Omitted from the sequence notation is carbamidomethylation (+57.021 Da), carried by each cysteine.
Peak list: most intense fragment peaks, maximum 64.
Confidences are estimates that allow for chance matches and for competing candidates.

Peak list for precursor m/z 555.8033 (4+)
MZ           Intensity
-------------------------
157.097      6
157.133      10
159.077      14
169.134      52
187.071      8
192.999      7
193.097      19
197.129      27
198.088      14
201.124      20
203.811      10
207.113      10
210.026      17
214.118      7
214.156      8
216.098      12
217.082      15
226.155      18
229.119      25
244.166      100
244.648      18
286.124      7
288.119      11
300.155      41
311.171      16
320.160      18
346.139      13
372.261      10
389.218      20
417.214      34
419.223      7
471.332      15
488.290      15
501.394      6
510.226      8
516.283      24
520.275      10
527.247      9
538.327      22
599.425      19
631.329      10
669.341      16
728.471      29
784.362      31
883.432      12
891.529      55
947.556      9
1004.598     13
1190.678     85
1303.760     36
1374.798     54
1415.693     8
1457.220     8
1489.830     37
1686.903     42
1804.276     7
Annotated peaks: {"244.166": "y2", "372.261": "y3", "471.332": "y4", "599.425": "y5", "728.471": "y6", "891.529": "y7", "538.327": "y9^2+", "1190.678": "y10", "1303.760": "y11", "1374.798": "y12", "1489.830": "y13", "157.097": "b2", "320.160": "b3", "417.214": "b4", "516.283": "b5", "226.155": "y2-H2O", "1686.903": "y15-H2O", "389.218": "a4", "488.290": "a5", "159.077": "int(DA-CO)", "169.134": "int(PV-CO)", "187.071": "int(DA)", "197.129": "int(PV)", "198.088": "int(NT-H2O)", "201.124": "int(LD-CO)", "214.118": "int(VN)", "216.098": "int(NT)", "217.082": "int(TD)", "229.119": "int(LD)", "288.119": "int(TDA)", "300.155": "int(DAL)", "311.171": "int(PVN)", "520.275": "int(YEKV)", "527.247": "int(PVNTD)"}
Hits:
  VGYPVNTDALDALYEKVKPK (prob. 99%)
PTMs: none
Monoisotopic mass: 2219.1838 Da
Precursor error: +0.1 ppm
Intensity explained: 78%
Cleavages seen: 15 of 19
Measured neutral mass: 2219.184 Da
Residues whose order the peaks leave open: V1-G2, N6-T7, A12-L13, P19-K20

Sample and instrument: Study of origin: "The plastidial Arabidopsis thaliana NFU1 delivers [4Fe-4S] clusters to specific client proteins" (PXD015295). The biological material was derived from Arabidopsis thaliana. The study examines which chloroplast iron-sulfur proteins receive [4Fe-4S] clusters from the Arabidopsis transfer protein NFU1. Conditions of this sample: material: seedlings; time: 14 days; extract: anti-GFP co-immunoprecipitate. Proteins were digested with trypsin. Which instrument? Q Exactive. Charge deconvolution was applied to those fragments whose charge was readable.